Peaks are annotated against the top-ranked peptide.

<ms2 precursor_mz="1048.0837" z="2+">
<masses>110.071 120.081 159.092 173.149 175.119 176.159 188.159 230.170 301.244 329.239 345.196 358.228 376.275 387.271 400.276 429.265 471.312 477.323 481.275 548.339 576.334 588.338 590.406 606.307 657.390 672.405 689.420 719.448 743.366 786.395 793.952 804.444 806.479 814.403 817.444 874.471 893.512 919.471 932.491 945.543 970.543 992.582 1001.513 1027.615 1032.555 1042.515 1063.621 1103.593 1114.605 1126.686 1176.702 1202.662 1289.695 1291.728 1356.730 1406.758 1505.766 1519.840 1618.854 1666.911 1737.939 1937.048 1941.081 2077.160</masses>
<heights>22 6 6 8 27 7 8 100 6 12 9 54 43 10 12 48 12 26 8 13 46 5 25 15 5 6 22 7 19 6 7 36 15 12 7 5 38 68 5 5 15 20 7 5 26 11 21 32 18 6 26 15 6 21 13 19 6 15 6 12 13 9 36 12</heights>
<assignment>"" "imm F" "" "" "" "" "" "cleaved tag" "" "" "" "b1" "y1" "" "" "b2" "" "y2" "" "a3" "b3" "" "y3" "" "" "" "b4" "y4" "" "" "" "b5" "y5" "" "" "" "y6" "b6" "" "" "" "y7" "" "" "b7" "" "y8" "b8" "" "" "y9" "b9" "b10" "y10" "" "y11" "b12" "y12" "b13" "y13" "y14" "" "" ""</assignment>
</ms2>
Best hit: (+229.16)-QAFIDDLAVSSELTK(+229.16)
Probability: 0.50
Lower-ranked matches: (+229.16)-QAFLDDLAVSSELTK(+229.16), probability 0.50
Precursor neutral mass: 2094.153 Da

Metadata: Species sampled: Staphylococcus aureus. Sample conditions: tmt mix: ticagrelor doses and temperatures (2D thermal proteome profiling). The digest was prepared with trypsin. Spectra were acquired on Q Exactive.